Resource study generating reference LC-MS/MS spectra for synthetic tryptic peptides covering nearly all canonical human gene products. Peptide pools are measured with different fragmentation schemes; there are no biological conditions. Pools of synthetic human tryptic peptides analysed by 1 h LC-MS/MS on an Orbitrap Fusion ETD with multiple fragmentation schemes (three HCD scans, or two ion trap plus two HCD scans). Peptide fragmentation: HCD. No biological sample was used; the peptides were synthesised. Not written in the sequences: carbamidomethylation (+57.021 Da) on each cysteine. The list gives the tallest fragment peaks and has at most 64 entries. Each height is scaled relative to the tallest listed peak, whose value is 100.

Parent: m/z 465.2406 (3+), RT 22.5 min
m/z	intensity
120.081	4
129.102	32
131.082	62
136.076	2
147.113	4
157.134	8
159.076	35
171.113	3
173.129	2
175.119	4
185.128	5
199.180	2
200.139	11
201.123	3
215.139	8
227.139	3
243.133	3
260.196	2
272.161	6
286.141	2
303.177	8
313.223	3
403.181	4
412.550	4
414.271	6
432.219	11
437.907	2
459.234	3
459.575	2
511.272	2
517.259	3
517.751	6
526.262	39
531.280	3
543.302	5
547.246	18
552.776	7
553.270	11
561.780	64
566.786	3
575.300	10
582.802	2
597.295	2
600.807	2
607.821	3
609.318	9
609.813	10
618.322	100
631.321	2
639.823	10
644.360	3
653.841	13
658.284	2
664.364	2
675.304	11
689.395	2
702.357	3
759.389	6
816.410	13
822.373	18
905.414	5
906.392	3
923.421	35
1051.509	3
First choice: SALAKTFQDEQR (confidence 99%)
PTMs: none
Molecular formula: C59H96N18O21
Theoretical neutral mass: 1392.6997 Da
Matched intensity: 78%
Backbone bonds with an ion: 11 of 11
Precursor neutral mass: 1392.700 Da
Labelled peaks:
y1 175.119
y2 303.177
y3 432.219
y4 547.246
y5 675.304
y6 822.373
y7 923.421
y8 1051.509
y8++ 526.262
y9++ 561.780
y10++ 618.322
y10+++ 412.550
y11++ 653.841
b2 159.076
b3 272.161
y5-NH3 658.284
y6-NH3++ 403.181
y7-H2O 905.414
y7-NH3 906.392
y8-H2O++ 517.259
y8-NH3++ 517.751
y9-H2O++ 552.776
y9-NH3++ 553.270
y10-H2O++ 609.318
y10-NH3++ 609.813
a2 131.082
p-H2O+++ 459.234
int(AL-CO) 157.134
int(AL) 185.128
int(AK) 200.139
int(LAK) 313.223
int(LAKT) 414.271
immonium F 120.081